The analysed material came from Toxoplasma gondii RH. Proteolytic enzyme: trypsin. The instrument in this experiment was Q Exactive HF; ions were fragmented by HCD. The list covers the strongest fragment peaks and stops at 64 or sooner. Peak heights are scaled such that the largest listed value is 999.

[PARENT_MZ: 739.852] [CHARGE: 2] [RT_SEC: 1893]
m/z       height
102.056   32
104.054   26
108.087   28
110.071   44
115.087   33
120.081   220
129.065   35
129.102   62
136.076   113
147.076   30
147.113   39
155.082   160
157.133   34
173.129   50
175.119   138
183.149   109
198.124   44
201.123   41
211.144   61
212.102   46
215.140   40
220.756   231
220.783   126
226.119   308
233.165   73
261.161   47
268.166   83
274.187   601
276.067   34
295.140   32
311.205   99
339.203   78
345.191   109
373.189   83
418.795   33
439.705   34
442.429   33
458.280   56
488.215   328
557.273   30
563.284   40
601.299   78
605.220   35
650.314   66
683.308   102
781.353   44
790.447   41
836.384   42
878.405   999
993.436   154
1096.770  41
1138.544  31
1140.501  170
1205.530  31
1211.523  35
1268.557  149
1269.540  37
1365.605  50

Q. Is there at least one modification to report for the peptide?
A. Negative.

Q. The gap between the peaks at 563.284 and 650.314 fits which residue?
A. The spacing comes out at 87.030. That corresponds to serine (S), residue mass 87.032.

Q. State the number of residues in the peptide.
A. Length: 14 residues.

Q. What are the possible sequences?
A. LPGAFDPMSSSDVR
Confidence: near certain

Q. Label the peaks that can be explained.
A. 175.12 y1 | 274.19 y2 | 563.28 y5 | 650.31 y6 | 781.35 y7 | 878.41 y8 | 439.71 y8^2 | 993.44 y9 | 1140.50 y10 | 1268.56 y12 | 1365.61 y13 | 683.31 y13^2 | 211.14 b2 | 268.17 b3 | 339.20 b4 | 601.30 b6 | 488.22 y9-H2O^2 | 183.15 a2 | 311.21 a4 | 129.07 GA internal | 155.08 PG internal | 226.12 PGA internal | 373.19 PGAF internal | 605.22 PMSSSD internal | 104.05 imm. M | 120.08 imm. F